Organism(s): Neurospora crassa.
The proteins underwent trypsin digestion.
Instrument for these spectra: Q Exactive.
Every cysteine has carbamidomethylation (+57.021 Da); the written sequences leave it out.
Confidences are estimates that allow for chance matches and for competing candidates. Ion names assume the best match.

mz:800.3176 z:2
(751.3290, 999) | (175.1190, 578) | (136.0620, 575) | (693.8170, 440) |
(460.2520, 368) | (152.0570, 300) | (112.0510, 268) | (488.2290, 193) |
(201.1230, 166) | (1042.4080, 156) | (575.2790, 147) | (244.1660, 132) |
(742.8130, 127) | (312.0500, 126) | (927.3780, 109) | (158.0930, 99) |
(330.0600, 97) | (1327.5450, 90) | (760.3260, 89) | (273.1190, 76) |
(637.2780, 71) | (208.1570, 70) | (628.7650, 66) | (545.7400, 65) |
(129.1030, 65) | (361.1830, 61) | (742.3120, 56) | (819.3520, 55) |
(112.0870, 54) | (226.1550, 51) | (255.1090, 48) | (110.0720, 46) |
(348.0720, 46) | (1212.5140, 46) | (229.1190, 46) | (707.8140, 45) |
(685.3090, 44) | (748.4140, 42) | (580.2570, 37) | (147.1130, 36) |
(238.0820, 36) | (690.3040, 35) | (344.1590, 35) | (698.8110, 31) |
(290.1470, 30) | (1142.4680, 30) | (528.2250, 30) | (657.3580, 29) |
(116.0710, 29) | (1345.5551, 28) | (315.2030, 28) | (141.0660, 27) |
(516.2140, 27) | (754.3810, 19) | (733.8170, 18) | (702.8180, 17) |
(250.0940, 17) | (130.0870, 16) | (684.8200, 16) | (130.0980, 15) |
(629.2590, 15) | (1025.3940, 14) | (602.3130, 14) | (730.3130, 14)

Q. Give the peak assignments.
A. 112.09 is R-17 immonium, 158.09 is y1-17, 175.12 is y1, 201.12 is a2, 229.12 is b2, 273.12 is y2-17, 290.15 is y2, 344.16 is y3-17, 361.18 is y3, 460.25 is y4, 488.23 is y8^2+, 545.74 is y9^2+, 575.28 is y5, 580.26 is y10-98^2+, 637.28 is y11-98^2+, 690.30 is y6, 693.82 is y12-98^2+, 742.81 is y12^2+, 751.33 is precursor-98^2+, 819.35 is y7, 927.38 is b8-98, 1042.41 is b9-98, 1212.51 is b11-98, 1327.55 is b12-98

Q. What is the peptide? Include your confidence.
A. {"DLNS[Phospho]DREDDVADR": "secure"}

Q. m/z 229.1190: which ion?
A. It is b2 at m/z 229.1190: the first 2 residues (DL), charge 1+.

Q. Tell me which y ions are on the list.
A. y1, y2, y3, y4, y5, y6, y7, y8, y9 and y12.